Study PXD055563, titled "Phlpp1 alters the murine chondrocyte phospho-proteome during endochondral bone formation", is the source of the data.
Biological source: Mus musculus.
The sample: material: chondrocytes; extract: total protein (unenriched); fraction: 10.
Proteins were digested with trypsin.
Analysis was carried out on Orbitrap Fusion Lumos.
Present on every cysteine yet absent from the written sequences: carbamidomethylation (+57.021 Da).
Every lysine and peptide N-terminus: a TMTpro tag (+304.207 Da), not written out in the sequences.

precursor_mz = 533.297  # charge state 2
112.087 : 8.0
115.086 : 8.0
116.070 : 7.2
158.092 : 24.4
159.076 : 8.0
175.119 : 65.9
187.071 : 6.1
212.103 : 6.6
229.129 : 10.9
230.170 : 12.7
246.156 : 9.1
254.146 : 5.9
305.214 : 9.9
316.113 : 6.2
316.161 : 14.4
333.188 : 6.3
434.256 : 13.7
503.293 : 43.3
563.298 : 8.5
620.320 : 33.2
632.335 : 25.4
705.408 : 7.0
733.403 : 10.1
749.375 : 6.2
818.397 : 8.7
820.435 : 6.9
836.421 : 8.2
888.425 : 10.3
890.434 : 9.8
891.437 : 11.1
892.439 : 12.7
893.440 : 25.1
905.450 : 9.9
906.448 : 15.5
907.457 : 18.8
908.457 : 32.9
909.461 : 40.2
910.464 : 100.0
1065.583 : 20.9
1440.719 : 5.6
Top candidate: EEGLSAR
Posterior probability: 0.99
Chemical formula: C38[13C]7H77N11[15N]2O16
Monoisotopic mass: 1064.5787 Da
Intensity explained: 46%
Backbone bonds with an ion: 6 of 6
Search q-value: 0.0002
Protein: Vesicle-associated membrane protein-associated protein B (Vapb, Q9QY76)
Protein's organism: Mus musculus
Residues the ladder does not order: none
Annotated peaks: 112.09 = imm R-NH3; 158.09 = y1-NH3+; 175.12 = y1+; 229.13 = y2-NH3+; 246.16 = y2+; 305.21 = whole tag; 316.16 = y3-NH3+; 333.19 = y3+; 434.26 = b1+; 503.29 = y5+; 563.30 = b2+; 620.32 = b3+; 632.34 = y6+; 705.41 = a4+; 733.40 = b4+; 820.44 = b5+; 1065.58 = parent+